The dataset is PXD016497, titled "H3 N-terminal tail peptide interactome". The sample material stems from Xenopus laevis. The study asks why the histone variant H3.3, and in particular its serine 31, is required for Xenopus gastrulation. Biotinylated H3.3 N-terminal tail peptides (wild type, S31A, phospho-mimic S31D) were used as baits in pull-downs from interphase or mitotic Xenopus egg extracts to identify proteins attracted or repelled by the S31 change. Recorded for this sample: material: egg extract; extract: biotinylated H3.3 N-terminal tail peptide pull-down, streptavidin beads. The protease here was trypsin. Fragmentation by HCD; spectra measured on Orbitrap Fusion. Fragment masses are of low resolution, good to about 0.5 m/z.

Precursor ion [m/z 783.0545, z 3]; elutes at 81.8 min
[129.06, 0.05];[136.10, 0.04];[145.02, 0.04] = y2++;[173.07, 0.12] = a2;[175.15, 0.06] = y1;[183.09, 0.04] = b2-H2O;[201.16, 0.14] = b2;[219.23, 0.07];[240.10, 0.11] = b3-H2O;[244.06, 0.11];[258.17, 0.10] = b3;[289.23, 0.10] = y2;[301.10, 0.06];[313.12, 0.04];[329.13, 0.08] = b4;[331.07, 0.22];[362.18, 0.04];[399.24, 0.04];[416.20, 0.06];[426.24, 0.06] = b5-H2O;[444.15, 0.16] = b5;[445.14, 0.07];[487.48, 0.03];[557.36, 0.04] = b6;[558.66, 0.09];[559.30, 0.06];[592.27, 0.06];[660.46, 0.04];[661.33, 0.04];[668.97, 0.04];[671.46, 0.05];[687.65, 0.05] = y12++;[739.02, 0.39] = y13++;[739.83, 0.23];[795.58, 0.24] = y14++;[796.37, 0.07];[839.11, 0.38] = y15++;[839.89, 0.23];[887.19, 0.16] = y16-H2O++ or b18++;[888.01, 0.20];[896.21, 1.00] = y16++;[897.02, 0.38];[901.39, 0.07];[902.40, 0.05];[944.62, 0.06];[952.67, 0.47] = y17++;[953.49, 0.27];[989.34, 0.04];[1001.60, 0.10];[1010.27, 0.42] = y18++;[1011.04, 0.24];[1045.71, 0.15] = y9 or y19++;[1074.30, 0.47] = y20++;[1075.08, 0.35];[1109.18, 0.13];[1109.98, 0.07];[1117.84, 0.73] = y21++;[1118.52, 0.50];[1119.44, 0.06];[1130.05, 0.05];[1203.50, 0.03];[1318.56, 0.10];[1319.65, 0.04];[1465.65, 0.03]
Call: ISGADINSICQEAGMLAVRENR
Assignment confidence: almost certain, 99%
Precursor error: -0.1 ppm
Matched intensity: 55%
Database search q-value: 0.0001